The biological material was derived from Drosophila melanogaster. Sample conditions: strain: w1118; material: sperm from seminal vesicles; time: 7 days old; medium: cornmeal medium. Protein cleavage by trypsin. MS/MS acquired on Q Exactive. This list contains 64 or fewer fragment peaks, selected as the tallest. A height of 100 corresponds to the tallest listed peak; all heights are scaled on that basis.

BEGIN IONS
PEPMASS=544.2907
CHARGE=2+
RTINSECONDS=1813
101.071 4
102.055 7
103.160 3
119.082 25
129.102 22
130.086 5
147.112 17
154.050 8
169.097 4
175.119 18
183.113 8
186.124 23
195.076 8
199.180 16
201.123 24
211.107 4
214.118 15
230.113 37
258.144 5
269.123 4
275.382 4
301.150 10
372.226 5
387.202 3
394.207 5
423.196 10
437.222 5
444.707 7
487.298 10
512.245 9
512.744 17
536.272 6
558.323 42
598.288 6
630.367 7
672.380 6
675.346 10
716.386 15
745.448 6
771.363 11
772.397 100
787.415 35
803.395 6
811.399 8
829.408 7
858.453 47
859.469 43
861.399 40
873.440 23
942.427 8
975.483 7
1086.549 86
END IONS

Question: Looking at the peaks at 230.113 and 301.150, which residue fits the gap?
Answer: Difference 71.037, in line with alanine (A) (residue mass 71.037).

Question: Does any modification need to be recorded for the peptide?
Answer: Negative.

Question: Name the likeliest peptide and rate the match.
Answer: TQAASAPNLSK - 99%

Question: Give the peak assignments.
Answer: 101.07 -> Q immonium | 129.10 -> y1-H2O | 130.09 -> y1-NH3 | 147.11 -> y1 | 230.11 -> b2 | 301.15 -> b3 | 512.25 -> b6-H2O | 558.32 -> y5 | 716.39 -> y7

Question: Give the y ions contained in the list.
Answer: y1, y5 and y7.

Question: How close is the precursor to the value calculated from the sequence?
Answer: By calculation the m/z is 544.2907, which means an error of -0.1 ppm.

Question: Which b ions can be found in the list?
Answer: b2 and b3.